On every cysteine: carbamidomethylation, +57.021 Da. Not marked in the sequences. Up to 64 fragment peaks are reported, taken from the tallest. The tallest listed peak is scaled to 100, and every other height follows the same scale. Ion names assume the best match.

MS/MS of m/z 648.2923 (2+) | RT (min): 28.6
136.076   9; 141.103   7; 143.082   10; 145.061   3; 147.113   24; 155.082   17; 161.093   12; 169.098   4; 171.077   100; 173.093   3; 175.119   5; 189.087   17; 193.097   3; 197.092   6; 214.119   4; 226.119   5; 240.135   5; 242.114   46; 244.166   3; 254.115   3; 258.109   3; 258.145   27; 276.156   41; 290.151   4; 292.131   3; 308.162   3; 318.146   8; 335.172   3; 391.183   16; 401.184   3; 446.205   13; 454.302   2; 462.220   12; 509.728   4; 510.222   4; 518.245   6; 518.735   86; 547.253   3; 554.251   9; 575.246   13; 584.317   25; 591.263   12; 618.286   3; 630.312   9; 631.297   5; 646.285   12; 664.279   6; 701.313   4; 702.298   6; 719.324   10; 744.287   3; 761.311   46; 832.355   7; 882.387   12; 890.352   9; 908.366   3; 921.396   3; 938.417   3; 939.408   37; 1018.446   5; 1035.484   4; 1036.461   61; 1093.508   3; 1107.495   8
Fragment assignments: 136.076 [imm. Y] | 141.103 [int AP-28] | 147.113 [y1] | 155.082 [int PG] | 161.093 [a2] | 169.098 [int AP] | 171.077 [b2-18] | 173.093 [int TA] | 189.087 [b2] | 226.119 [int APG] | 242.114 [b3-18] | 258.109 [int QE] | 258.145 [y2-18] | 276.156 [y2] | 292.131 [int YQ] | 318.146 [int PGY] | 391.183 [y3] | 446.205 [int PGYQ] | 462.220 [y4] | 509.728 [y9-18^2] | 510.222 [y9-17^2] | 518.735 [y9^2] | 554.251 [y10^2] | 575.246 [int PGYQE] | 591.263 [y5] | 646.285 [int PGYQEA] | 701.313 [y6-18] | 702.298 [y6-17] | 719.324 [y6] | 882.387 [y7] | 921.396 [y8-18] | 939.408 [y8] | 1018.446 [y9-18] | 1036.461 [y9] | 1107.495 [y10]
Top hit: STAPGYQEAN[+0.9840]EK
Reliability: 0.99
Not ruled out: none
Molecular formula: C54H82N14O23 | Explained intensity: 77% | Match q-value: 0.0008 | Species: Bombyx mori

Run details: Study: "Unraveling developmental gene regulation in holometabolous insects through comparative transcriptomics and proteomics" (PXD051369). Organism: Bombyx mori. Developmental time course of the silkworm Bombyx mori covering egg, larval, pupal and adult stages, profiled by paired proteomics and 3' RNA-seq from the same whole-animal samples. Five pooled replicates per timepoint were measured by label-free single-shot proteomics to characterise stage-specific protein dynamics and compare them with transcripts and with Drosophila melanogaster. Sample conditions: material: whole animal; time: pupa, day 3 post-pupation; stage: pupa. Cleavage enzyme: trypsin. Which instrument and fragmentation? Orbitrap Exploris 480 and HCD.